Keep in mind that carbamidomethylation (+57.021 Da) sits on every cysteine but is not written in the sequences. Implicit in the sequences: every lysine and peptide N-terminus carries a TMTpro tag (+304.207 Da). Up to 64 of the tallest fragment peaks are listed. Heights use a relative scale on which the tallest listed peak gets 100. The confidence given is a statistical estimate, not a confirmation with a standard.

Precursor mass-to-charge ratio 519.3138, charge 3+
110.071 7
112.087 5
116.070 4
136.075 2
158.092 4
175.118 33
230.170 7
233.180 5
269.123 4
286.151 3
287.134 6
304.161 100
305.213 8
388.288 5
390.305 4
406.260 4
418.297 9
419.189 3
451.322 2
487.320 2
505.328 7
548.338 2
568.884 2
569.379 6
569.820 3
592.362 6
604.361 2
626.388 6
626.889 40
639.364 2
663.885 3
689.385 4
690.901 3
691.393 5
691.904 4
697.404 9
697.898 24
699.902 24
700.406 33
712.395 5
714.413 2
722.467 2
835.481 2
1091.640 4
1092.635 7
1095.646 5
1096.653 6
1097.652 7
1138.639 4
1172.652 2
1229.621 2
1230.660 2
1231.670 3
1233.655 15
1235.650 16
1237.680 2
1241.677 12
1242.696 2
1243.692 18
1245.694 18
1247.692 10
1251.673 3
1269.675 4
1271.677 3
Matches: {"ISSLKDER": "65%", "LSSLKDER": "30%"}
These differ only by I and L, which have the same mass.
Precursor neutral mass: 1554.920 Da
Matched peaks (first sequence):
304.161	y2
626.889	b6 2+
175.118	y1
418.297	b1
305.213	tag ion
505.328	b2
592.362	b3
569.379	b5 2+
287.134	y2-NH3
112.087	imm(R-NH3)
390.305	a1
1138.639	y7
158.092	y1-NH3
419.189	y3
286.151	y2-H2O
569.820	y7 2+
487.320	b2-H2O
548.338	internal KD

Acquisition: Organism(s): Homo sapiens. The sample: run type: fraction series; material: spinal cord tissue; extract: high-pH reversed-phase peptide fraction; fraction: 06. The peptides result from digestion with trypsin. Setup: Orbitrap Astral, HCD.